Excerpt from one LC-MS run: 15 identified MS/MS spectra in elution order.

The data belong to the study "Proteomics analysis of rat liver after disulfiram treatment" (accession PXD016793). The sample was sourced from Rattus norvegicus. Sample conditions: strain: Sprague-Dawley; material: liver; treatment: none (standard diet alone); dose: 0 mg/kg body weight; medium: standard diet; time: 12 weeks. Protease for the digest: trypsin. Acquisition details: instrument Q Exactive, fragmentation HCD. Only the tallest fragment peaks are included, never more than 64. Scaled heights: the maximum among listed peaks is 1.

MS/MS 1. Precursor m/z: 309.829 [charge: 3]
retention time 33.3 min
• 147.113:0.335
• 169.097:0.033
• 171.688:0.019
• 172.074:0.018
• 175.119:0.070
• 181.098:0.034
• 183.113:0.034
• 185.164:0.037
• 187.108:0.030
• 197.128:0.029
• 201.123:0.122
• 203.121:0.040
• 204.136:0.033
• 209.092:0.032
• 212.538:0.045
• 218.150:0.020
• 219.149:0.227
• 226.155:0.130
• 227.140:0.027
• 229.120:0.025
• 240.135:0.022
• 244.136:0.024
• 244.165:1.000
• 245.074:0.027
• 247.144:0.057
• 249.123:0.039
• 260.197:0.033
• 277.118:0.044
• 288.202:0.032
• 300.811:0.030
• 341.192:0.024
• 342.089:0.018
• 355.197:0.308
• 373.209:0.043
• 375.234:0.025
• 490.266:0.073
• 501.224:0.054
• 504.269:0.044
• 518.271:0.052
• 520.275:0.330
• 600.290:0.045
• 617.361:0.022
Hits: {"VDLVC(cam)HGK": "strong, 90%"}
Mods: carbamidomethylation on C5
Chemical formula: C39H66N12O12S
Taxon: Rattus norvegicus
Fragment ions: 147.11 = y1, 204.14 = y2, 341.19 = y3, 501.22 = y4, 600.29 = y5, 187.11 = a2

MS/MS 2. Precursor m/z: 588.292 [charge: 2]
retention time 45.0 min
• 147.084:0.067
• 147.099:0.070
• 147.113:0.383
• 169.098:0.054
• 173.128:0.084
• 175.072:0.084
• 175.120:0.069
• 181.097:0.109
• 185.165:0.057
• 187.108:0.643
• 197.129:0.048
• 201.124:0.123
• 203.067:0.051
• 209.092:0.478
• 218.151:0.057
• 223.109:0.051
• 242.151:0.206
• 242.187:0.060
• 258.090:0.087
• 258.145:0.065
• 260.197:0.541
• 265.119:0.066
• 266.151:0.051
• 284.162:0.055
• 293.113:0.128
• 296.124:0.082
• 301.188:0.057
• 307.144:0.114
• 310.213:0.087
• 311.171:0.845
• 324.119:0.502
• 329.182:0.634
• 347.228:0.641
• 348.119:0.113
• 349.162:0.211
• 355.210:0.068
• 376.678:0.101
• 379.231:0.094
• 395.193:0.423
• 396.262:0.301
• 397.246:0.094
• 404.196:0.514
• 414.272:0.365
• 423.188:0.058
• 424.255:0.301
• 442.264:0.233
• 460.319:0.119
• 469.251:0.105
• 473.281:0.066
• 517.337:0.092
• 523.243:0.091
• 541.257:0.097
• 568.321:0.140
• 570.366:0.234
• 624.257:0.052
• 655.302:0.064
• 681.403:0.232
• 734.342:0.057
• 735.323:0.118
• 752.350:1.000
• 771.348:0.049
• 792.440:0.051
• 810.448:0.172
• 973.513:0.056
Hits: {"DSYELVNHAK": "strong, 90%"}
Mods: none
Chemical formula: C51H78N14O18
Fragment ions: 147.11 = y1, 218.15 = y2, 355.21 = y3, 469.25 = y4, 568.32 = y5, 681.40 = y6, 810.45 = y7, 973.51 = y8, 203.07 = b2, 201.12 = y2-NH3, 792.44 = y7-H2O, 348.12 = b3-H2O, 175.07 = a2

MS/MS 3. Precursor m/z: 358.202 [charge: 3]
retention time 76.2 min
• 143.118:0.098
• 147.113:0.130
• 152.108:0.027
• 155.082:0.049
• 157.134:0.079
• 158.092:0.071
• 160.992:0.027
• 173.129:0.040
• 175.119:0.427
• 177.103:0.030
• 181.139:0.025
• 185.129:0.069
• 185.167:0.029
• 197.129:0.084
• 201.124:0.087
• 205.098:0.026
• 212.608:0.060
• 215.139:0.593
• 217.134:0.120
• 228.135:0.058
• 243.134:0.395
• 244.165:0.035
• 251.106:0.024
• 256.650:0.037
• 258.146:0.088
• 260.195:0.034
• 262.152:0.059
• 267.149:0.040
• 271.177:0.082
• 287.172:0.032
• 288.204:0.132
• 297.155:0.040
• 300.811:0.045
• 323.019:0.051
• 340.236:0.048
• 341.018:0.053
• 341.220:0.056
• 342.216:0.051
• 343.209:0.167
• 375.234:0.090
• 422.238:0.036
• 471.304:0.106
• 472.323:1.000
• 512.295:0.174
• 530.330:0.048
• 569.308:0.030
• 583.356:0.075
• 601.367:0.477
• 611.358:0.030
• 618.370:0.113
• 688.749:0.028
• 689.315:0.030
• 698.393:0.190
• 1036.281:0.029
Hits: {"FGGISVHLSR": "very strong, 99%"}
Mods: none
Chemical formula: C48H77N15O13
Taxon: Rattus norvegicus
Fragment ions: 175.12 = y1, 262.15 = y2, 375.23 = y3, 512.30 = y4, 256.65 = y4 2+, 611.36 = y5, 698.39 = y6, 205.10 = b2, 158.09 = y1-NH3, 177.10 = a2

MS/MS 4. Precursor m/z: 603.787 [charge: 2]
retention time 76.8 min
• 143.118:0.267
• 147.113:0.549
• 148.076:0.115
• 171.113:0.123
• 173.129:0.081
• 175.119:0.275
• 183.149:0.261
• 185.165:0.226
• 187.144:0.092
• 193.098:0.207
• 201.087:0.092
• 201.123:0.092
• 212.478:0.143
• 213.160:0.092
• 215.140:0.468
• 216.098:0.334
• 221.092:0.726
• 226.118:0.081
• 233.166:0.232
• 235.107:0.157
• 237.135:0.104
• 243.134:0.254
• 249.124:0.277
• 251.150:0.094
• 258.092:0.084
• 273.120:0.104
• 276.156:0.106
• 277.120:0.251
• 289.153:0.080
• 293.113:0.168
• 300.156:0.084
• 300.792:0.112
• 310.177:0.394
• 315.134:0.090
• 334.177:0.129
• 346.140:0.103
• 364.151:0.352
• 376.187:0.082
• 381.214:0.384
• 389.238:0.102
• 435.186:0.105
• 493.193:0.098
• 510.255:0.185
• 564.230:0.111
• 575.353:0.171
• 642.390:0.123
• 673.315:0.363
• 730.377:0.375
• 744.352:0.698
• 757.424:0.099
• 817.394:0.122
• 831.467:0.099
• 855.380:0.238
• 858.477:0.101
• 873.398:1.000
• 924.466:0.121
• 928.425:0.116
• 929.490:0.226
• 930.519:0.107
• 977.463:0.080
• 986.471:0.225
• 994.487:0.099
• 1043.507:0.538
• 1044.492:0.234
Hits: {"YGIEAYEAYK": "very strong, 99%"}
Mods: none
Chemical formula: C57H79N11O18
Taxon: Rattus norvegicus
Fragment ions: 147.11 = y1, 310.18 = y2, 381.21 = y3, 510.26 = y4, 673.32 = y5, 744.35 = y6, 873.40 = y7, 986.47 = y8, 1043.51 = y9, 221.09 = b2, 334.18 = b3, 855.38 = y7-H2O, 193.10 = a2, 143.12 = internal-GI-CO, 171.11 = internal-GI, 201.09 = internal-EA, 215.14 = internal-IE-CO, 235.11 = internal-AY, 243.13 = internal-IE, 293.11 = internal-YE, 300.16 = internal-GIE, 346.14 = internal-EAY-H2O, 364.15 = internal-EAY, 435.19 = internal-AYEA, 493.19 = internal-EAYE

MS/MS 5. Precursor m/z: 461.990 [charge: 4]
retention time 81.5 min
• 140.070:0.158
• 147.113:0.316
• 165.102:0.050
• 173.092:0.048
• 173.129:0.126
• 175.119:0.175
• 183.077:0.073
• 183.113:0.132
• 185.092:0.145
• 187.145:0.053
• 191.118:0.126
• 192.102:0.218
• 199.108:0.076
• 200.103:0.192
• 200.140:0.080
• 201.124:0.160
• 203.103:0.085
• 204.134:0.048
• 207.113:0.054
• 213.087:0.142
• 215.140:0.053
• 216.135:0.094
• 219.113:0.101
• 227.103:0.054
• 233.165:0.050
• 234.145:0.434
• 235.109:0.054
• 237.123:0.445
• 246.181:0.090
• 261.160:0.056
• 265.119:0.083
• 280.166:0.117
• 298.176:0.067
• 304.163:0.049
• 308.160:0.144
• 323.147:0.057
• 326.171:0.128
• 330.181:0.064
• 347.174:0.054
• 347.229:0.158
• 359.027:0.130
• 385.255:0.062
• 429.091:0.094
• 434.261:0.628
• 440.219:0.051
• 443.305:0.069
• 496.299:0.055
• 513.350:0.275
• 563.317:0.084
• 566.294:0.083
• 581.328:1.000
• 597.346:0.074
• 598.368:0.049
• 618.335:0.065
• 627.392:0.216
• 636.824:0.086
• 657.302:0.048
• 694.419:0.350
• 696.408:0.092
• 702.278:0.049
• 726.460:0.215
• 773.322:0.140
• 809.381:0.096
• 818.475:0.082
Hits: {"GQHYTDAFAQVNPLRK": "strong, 90%"}
Mods: none
Chemical formula: C82H125N25O24
Fragment ions: 147.11 = y1, 513.35 = y4, 627.39 = y5, 726.46 = y6, 323.15 = b3, 702.28 = b6, 773.32 = b7, 200.14 = y3-NH3 2+

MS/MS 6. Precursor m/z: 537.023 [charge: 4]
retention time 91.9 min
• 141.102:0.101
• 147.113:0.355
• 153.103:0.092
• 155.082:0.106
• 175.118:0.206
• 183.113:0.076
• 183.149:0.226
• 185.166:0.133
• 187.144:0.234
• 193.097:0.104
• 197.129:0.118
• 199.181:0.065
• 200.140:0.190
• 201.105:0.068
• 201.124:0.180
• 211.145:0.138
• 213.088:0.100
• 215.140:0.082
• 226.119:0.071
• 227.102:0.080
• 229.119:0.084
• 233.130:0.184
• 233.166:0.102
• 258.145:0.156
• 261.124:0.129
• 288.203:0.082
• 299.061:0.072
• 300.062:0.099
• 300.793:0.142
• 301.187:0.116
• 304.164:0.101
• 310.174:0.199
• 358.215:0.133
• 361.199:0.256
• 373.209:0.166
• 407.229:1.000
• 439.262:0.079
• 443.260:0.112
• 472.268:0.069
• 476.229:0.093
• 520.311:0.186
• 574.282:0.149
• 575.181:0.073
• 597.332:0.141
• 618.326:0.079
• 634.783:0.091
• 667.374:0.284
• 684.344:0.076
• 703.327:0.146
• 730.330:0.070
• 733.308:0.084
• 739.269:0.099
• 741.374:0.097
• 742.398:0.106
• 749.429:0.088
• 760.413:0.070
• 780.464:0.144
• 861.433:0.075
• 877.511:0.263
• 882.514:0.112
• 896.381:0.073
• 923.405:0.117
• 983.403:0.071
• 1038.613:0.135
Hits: {"KKGEPGPPDC(cam)DSPLFLPYK": "very strong, 99%"}
Mods: carbamidomethylation on C10
Chemical formula: C98H149N23O29S
Taxon: Rattus norvegicus
Fragment ions: 147.11 = y1, 310.17 = y2, 407.23 = y3, 520.31 = y4, 667.37 = y5, 780.46 = y6, 877.51 = y7, 439.26 = y7 2+, 443.26 = b4, 597.33 = b6, 634.78 = b12 2+
Probably mixed in: IKPTRPLGLFVGYENSPEK (4+, m/z 537.05): 373.21 = y3, 574.28 = y5, 703.33 = y6, 923.41 = y8

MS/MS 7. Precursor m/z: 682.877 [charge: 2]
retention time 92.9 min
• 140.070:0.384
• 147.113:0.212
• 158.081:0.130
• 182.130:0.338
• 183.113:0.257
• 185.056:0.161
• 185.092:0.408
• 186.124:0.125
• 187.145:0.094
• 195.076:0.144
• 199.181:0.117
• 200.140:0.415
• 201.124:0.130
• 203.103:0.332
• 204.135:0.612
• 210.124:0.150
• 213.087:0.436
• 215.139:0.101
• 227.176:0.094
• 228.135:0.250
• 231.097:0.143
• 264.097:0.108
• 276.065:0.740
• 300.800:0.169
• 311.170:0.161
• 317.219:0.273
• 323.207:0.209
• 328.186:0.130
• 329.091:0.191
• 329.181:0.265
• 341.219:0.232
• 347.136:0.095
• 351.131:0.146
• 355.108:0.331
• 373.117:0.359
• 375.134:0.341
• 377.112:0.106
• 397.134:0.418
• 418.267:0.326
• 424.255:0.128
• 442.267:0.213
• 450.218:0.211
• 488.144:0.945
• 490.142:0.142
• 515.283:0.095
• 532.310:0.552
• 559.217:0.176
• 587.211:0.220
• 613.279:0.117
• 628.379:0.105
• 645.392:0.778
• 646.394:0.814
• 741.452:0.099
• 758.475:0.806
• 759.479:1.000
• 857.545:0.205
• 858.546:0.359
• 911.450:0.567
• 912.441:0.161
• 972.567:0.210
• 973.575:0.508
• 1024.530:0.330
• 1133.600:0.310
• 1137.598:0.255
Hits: {"QVLIGQLYSTDK": "very strong, 99%"}
Mods: none
Chemical formula: C61H101N15O20
Taxon: Rattus norvegicus
Fragment ions: 147.11 = y1, 450.22 = y4, 613.28 = y5, 911.45 = y8, 1024.53 = y9, 1137.60 = y10, 228.14 = b2, 341.22 = b3, 210.12 = b2-H2O, 323.21 = b3-H2O, 200.14 = a2
Probably mixed in: ETC(cam)DVIINTLGK (2+, m/z 681.85): 204.14 = y2, 231.10 = b2, 317.22 = y3, 418.27 = y4, 532.31 = y5, 645.39 = y6, 758.48 = y7, 857.55 = y8, 972.57 = y9

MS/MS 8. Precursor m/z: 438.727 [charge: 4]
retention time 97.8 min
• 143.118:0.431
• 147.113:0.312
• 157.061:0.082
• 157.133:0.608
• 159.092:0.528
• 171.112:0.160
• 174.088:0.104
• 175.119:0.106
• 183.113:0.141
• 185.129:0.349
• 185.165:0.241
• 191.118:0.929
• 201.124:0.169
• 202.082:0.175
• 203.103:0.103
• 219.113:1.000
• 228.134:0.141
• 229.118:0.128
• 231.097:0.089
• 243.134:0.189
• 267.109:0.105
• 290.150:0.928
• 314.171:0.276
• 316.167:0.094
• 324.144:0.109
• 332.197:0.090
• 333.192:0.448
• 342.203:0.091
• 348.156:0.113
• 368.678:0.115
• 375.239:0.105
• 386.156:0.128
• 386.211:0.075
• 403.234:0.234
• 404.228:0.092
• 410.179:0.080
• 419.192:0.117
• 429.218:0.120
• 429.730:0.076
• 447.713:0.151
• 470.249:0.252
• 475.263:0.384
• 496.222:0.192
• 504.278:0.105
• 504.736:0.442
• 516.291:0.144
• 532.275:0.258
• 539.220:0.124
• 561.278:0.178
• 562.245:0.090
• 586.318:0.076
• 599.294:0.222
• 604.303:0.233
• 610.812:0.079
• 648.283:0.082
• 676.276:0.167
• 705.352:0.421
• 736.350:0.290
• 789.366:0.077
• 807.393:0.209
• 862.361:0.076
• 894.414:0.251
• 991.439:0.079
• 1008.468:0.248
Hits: {"AFALEVINSAHEHWK": "very strong, 99%"}
Mods: none
Chemical formula: C81H118N22O22
Taxon: Rattus norvegicus
Fragment ions: 147.11 = y1, 333.19 = y2, 470.25 = y3, 599.29 = y4, 736.35 = y5, 368.68 = y5 2+, 807.39 = y6, 894.41 = y7, 447.71 = y7 2+, 1008.47 = y8, 504.74 = y8 2+, 561.28 = y9 2+, 610.81 = y10 2+, 219.11 = b2, 290.15 = b3, 403.23 = b4, 532.28 = b5, 316.17 = y2-NH3, 991.44 = y8-NH3, 496.22 = y8-NH3 2+, 191.12 = a2, 375.24 = a4, 504.28 = a5, 157.13 = internal-AL-CO, 174.09 = internal-NS-CO, 185.13 = internal-AL, 201.12 = internal-EV-CO, 202.08 = internal-NS, 228.13 = internal-IN, 229.12 = internal-EV, 243.13 = internal-LE, 267.11 = internal-HE, 314.17 = internal-ALE, 324.14 = internal-HW, 332.20 = internal-FAL, 342.20 = internal-LEV, 410.18 = internal-NSAH, 159.09 = imm W

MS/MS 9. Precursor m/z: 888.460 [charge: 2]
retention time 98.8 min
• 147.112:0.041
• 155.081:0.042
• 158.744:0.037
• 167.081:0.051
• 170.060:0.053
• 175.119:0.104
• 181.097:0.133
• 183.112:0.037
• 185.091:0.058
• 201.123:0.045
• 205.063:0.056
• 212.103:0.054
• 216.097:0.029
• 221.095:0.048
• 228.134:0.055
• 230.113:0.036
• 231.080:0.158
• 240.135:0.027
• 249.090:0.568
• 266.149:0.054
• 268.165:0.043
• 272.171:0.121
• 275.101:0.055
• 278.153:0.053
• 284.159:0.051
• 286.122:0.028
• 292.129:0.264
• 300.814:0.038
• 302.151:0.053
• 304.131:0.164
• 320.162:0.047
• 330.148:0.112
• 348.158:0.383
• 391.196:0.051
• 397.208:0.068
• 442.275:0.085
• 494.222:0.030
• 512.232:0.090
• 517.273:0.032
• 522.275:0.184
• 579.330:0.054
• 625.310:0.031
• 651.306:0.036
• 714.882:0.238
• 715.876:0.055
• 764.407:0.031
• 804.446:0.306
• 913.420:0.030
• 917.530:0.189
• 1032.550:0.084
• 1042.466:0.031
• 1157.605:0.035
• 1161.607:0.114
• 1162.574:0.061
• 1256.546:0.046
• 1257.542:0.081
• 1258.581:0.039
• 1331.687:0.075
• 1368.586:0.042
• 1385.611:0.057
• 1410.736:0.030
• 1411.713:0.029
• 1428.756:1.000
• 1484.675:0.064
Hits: {"M(ox)TVPGLEDLPQHGLPR": "very strong, 99%"}
Mods: oxidation on M1
Chemical formula: C77H126N22O24S
Taxon: Rattus norvegicus
Fragment ions: 175.12 = y1, 272.17 = y2, 442.28 = y4, 579.33 = y5, 804.45 = y7, 917.53 = y8, 1032.55 = y9, 1161.61 = y10, 1428.76 = y13, 714.88 = y13 2+, 764.41 = y14 2+, 249.09 = b2, 348.16 = b3, 1410.74 = y13-H2O, 185.09 = b2-CH4SO, 231.08 = b2-H2O, 284.16 = b3-CH4SO, 330.15 = b3-H2O, 221.10 = a2, 320.16 = a3, 155.08 = internal-PG, 183.11 = internal-TV-H2O, 201.12 = internal-TV, 268.17 = internal-PGL, 397.21 = internal-PGLE, 512.23 = internal-PGLED

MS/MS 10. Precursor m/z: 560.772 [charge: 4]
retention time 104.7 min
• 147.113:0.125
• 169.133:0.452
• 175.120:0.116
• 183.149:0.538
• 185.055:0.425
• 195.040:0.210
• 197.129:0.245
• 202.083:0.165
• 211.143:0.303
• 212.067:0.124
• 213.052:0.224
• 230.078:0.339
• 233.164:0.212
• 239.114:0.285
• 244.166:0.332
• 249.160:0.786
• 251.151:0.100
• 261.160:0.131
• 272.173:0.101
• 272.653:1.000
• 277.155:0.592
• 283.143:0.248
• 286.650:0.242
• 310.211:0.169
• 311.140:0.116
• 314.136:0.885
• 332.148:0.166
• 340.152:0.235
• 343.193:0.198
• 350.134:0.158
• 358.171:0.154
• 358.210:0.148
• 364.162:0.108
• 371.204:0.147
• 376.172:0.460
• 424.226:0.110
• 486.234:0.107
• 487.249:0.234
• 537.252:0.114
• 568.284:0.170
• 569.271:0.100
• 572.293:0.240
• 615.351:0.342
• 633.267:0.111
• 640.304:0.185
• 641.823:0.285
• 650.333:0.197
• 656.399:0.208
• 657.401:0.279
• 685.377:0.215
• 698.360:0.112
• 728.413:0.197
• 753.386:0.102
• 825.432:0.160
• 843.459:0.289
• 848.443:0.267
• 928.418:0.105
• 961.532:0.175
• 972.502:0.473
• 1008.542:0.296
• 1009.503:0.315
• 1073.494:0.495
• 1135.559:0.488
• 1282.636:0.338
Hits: {"DNPLVNYTHLPTEIM(ox)DHSK": "strong, 90%"}
Mods: oxidation on M15
Chemical formula: C97H150N26O33S
Taxon: Rattus norvegicus
Fragment ions: 147.11 = y1, 371.20 = y3, 486.23 = y4, 633.27 = y5, 1073.49 = y9, 537.25 = y9 2+, 230.08 = b2, 569.27 = y5-CH4SO, 1009.50 = y9-CH4SO, 212.07 = b2-H2O, 213.05 = b2-NH3, 202.08 = a2
Probably mixed in: HTHPVLYLFYEDIKENPK (4+, m/z 561.54): 239.11 = b2, 244.17 = y2, 358.21 = y3, 376.17 = b3, 487.25 = y4, 572.29 = b5, 615.35 = y5, 685.38 = b6, 843.46 = y7, 848.44 = b7, 961.53 = b8, 972.50 = y8, 1135.56 = y9, 1282.64 = y10

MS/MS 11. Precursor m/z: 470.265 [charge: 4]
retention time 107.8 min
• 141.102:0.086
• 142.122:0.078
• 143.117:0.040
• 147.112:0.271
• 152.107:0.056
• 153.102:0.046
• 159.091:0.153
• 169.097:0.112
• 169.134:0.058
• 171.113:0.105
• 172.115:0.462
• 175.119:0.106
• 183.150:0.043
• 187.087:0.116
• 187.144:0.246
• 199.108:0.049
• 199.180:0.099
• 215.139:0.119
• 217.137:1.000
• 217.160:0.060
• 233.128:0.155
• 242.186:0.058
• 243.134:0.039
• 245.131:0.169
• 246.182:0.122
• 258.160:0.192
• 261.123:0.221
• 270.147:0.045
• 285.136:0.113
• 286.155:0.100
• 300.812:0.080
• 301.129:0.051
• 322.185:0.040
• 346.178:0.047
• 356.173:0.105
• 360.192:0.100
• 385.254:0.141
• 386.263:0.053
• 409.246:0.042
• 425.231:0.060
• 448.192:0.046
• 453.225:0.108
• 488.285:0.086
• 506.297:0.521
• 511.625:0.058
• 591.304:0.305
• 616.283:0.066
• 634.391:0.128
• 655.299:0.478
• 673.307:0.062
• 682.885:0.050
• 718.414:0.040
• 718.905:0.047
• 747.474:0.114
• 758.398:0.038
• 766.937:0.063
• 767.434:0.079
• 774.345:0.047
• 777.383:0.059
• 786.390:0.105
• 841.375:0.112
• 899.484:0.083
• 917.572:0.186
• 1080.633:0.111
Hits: {"MLTPAFHYGILKPYVK": "very strong, 99%"}
Mods: none
Chemical formula: C92H140N20O20S
Fragment ions: 147.11 = y1, 246.18 = y2, 409.25 = y3, 506.30 = y4, 634.39 = y5, 747.47 = y6, 917.57 = y8, 1080.63 = y9, 682.89 = y11 2+, 718.41 = y12 2+, 766.94 = y13 2+, 511.63 = y13 3+, 245.13 = b2, 346.18 = b3, 488.29 = y4-H2O, 217.14 = a2, 270.15 = internal-TPA, 356.17 = internal-AFH, 360.19 = internal-PYV, 453.23 = internal-PAFH, 616.28 = internal-PAFHY, 673.31 = internal-PAFHYG, 767.43 = y13 2+ iso1

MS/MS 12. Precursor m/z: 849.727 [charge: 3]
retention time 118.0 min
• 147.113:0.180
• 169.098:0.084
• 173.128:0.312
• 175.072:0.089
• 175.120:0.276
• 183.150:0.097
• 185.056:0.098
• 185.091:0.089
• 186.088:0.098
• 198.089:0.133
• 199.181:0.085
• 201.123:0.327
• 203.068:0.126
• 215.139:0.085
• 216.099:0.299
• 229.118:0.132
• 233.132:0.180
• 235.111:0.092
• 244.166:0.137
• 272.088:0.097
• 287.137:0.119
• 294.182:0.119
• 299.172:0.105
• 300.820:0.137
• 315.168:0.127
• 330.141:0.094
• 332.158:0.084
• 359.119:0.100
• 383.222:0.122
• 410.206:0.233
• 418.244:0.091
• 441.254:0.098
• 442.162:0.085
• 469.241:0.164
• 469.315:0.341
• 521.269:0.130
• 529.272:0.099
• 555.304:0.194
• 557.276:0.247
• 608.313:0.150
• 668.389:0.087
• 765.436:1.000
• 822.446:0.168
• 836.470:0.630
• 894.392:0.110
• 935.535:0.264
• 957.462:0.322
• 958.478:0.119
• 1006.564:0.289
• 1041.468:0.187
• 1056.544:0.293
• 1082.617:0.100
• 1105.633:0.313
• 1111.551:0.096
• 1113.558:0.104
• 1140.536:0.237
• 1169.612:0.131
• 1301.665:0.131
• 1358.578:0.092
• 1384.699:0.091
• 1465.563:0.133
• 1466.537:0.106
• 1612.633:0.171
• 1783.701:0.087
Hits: {"DSSSTDPYHC(cam)LSDFVAPLHSGVR": "strong, 90%"}
Mods: carbamidomethylation on C10
Chemical formula: C109H163N31O38S
Taxon: Rattus norvegicus
Fragment ions: 175.12 = y1, 418.24 = y4, 555.30 = y5, 668.39 = y6, 765.44 = y7, 383.22 = y7 2+, 1082.62 = y10, 203.07 = b2, 1465.56 = b13, 1612.63 = b14, 185.06 = b2-H2O, 272.09 = b3-H2O, 359.12 = b4-H2O, 175.07 = a2

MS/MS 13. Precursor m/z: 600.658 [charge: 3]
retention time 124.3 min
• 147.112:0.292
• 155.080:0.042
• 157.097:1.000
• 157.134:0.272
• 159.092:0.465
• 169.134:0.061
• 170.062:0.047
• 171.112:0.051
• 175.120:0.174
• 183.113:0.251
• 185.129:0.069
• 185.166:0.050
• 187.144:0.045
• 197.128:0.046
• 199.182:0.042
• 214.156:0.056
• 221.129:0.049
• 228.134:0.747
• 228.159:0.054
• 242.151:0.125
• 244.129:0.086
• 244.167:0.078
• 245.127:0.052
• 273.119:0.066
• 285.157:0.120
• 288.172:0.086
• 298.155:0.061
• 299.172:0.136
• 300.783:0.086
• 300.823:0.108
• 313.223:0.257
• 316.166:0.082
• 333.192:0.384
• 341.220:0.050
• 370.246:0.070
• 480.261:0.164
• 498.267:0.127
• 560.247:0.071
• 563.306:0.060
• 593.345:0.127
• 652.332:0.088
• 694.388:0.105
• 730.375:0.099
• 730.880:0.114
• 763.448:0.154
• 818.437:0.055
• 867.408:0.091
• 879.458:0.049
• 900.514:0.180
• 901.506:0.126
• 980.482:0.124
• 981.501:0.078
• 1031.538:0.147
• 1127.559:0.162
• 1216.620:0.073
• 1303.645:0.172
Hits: {"VGAIGVSGQMHGILFWK": "very strong, 99%"}
Mods: none
Chemical formula: C84H130N22O20S
Fragment ions: 147.11 = y1, 333.19 = y2, 480.26 = y3, 593.35 = y4, 763.45 = y6, 900.51 = y7, 1031.54 = y8, 1216.62 = y10, 1303.65 = y11, 652.33 = y11 2+, 730.38 = y13 2+, 157.10 = b2, 228.13 = b3, 341.22 = b4, 316.17 = y2-NH3, 818.44 = b16-H2O 2+, 313.22 = a4, 157.13 = internal-AI-CO, 171.11 = internal-IG, 185.13 = internal-AI, 242.15 = internal-GAI, 244.13 = internal-GVS, 273.12 = internal-SGQ, 299.17 = internal-GAIG, 159.09 = imm W, 730.88 = y13 2+ iso1

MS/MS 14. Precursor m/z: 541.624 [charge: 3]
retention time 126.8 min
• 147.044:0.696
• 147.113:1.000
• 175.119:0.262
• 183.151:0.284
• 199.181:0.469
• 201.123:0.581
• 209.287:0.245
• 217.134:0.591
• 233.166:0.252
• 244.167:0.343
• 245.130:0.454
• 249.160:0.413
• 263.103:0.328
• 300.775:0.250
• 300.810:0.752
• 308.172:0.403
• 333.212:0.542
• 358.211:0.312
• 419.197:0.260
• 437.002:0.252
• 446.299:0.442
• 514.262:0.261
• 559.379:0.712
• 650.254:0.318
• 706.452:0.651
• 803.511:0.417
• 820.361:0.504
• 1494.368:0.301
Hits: {"GLHSFYDPFLLSVK": "very strong, 99%"}
Mods: none
Chemical formula: C79H115N17O20
Taxon: Rattus norvegicus
Fragment ions: 147.11 = y1, 333.21 = y3, 446.30 = y4, 559.38 = y5, 706.45 = y6, 803.51 = y7, 308.17 = b3, 820.36 = b7, 358.21 = internal-PFL

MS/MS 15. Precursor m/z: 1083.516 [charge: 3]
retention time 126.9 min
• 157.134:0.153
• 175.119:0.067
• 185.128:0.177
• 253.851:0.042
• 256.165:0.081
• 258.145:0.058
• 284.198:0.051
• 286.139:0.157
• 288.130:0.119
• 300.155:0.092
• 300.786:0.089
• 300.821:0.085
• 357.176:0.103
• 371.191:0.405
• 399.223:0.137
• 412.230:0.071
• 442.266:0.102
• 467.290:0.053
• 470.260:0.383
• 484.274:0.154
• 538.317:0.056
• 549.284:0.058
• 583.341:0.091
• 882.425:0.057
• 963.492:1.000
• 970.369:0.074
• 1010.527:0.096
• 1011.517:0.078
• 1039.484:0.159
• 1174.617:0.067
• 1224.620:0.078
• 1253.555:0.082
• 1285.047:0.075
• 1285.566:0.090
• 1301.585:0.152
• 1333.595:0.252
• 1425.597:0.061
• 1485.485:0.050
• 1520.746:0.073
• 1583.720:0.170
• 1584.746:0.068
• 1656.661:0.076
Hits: {"AIVDALPPPC(cam)ESAC(cam)ALPM(ox)DVDKWFHHQK": "strong, 90%"}
Mods: carbamidomethylation on C10, carbamidomethylation on C14 and oxidation on M18
Chemical formula: C144H218N38O42S3
Taxon: Rattus norvegicus
Fragment ions: 412.23 = y3, 549.28 = y4, 882.43 = y6, 1010.53 = y7, 1224.62 = y9, 1583.72 = y12, 1333.60 = y22 2+, 185.13 = b2, 284.20 = b3, 399.22 = b4, 470.26 = b5, 583.34 = b6, 258.15 = y2-NH3, 157.13 = a2, 442.27 = a5, 286.14 = internal-VDA, 300.16 = internal-DAL